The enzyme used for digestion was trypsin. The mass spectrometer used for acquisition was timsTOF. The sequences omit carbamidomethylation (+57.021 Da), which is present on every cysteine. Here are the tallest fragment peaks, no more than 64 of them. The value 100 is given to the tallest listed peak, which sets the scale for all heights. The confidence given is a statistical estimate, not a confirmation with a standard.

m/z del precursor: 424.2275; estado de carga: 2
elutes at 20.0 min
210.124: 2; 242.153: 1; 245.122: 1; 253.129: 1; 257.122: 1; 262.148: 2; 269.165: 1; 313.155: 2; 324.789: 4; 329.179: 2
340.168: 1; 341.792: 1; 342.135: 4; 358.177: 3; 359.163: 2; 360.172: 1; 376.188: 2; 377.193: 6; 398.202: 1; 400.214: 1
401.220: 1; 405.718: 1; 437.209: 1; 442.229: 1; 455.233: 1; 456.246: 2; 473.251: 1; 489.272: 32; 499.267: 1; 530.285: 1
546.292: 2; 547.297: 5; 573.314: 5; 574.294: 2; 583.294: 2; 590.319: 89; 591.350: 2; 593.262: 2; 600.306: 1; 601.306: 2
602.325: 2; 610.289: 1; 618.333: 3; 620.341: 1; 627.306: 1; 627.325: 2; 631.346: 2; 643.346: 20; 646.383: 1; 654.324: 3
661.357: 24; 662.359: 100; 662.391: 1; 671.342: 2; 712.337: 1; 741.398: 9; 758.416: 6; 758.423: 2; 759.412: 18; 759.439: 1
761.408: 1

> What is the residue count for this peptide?
8 residues long.

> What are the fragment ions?
590.319 [y5]; 489.272 [y4]; 661.357 [y6]; 643.346 [y6-18]; 358.177 [y3-18]; 262.148 [y2]; 359.163 [y3-17]; 329.179 [internal TIN]; 376.188 [y3]; 400.214 [internal ATIN]; 245.122 [y2-17]

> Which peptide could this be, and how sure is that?
  VSATINSR (prob. 0.90)

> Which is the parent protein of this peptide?
T cell receptor alpha variable 41 (TRAV41, A0ABI0NX20), residues 80 to 87; it is shared, with other genes numbering 1.

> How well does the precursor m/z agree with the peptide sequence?
Theoretical m/z = 424.2352, thus error = -18.2 ppm.

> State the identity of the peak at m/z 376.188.
That peak, m/z 376.188, is y3: the last 3 residues (NSR), charge 1+.

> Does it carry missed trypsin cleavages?
Zero.